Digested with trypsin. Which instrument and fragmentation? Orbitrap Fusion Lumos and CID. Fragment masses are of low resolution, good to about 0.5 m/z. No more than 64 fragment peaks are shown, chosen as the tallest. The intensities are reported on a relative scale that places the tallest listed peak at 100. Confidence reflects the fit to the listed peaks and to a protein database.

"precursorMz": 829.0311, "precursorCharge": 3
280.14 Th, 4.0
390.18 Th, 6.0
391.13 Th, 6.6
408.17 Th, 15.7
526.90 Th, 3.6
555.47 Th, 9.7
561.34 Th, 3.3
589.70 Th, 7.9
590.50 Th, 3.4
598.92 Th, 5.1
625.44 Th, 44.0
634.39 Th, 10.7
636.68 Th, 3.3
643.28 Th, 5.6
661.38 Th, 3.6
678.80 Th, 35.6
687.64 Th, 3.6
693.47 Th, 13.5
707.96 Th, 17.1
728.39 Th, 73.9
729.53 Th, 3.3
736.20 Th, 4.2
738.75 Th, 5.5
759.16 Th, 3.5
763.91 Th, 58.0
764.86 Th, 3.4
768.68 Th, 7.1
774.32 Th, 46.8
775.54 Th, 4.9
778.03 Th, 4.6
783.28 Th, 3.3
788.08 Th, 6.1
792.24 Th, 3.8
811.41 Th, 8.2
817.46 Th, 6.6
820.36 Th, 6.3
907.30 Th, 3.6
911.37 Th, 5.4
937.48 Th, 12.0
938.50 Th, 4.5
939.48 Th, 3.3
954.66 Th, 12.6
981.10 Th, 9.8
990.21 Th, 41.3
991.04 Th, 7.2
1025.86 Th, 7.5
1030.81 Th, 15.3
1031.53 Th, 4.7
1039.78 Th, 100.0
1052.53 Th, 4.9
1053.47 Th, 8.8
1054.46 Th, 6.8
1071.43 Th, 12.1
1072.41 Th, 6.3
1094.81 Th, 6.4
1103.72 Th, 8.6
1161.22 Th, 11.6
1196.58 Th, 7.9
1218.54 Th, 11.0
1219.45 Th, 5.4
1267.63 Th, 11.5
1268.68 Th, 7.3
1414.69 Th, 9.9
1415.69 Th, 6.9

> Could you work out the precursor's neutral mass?
In daltons, 2484.071, from (m/z − 1.00728) × 3.

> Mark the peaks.
y2 +NF (280.14), y3 +Q (408.17), y8 (911.37), y9 +C(+57.02) (1071.43), y10 +F (1218.54), b4 (661.38), b5 +I (774.32), b6 +Y (937.48), b7 +D (1052.53), b8^2 +G (555.47), b9 +S (1196.58), b10 +A (1267.63), b10^2 (634.39), b11 +F (1414.69), b11^2 (707.96), b12^2 +C(+57.02) (788.08), b15^2 +ADM(+15.99) (954.66), b16^2 +A (990.21), b17^2 +V (1039.78), b18^2 +Q (1103.72), y3-H2O (390.18), y3-NH3 (391.13), y5-NH3 (561.34), y9-H2O (1053.47), b4-H2O (643.28), b10-H2O^2 (625.44), b16-H2O^2 (981.10), b6+i (938.50), y9+i (1072.41), y10+i (1219.45), b10+i (1268.68), b11+i (1415.69)

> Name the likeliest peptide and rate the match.
(+229.16)-ETSNIYDGSAFC(+57.02)ADM(+15.99)AVQNF (99%)

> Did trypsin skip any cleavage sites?
Missed cleavages: none.

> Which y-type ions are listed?
y2, y3, y8, y9 and y10.